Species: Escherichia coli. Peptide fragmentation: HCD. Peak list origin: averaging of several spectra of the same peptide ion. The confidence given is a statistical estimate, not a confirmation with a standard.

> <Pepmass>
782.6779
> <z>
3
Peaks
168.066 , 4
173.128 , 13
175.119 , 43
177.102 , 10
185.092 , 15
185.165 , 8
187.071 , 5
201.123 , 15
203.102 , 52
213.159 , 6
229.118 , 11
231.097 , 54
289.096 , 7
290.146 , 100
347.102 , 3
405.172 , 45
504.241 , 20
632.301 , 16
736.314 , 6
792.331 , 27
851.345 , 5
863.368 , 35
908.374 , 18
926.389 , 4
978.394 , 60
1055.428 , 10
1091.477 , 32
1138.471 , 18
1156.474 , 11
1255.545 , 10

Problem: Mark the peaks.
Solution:
175.119 → y1+ +R
290.146 → y2+ +D
405.172 → y3+ +N[Deamidated]
504.241 → y4+ +V
632.301 → y5+ +Q
792.331 → y6+ +C[Carbamidomethyl]
863.368 → y7+ +A
978.394 → y8+ +D
1091.477 → y9+ +L
231.097 → b2+ +TE
736.314 → b6+
851.345 → b7+ +N[Deamidated]
908.374 → b8+ +G
1055.428 → b9+ +F
1156.474 → b10+ +T
1255.545 → b11+ +V
1138.471 → b10-H2O+
203.102 → a2+
173.128 → int TV-CO
185.165 → int VL-CO
187.071 → int DA
201.123 → int TV
213.159 → int VL
229.118 → int LD
289.096 → int C[Carbamidomethyl]Q
347.102 → int DAC[Carbamidomethyl]

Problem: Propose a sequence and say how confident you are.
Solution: {"TEFDKDN[Deamidated]GFTVLDAC[Carbamidomethyl]QVN[Deamidated]DR": "high"}

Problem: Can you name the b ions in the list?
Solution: b2, b6, b7, b8, b9, b10 and b11.

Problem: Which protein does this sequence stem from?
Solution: Agmatinase (speB, P60651), residues 188 to 207.

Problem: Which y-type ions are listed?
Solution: y1, y2, y3, y4, y5, y6, y7, y8 and y9.

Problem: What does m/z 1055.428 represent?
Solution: Peak m/z 1055.428 -> b9+: the first 9 residues (TEFDKDNGF), charge 1+.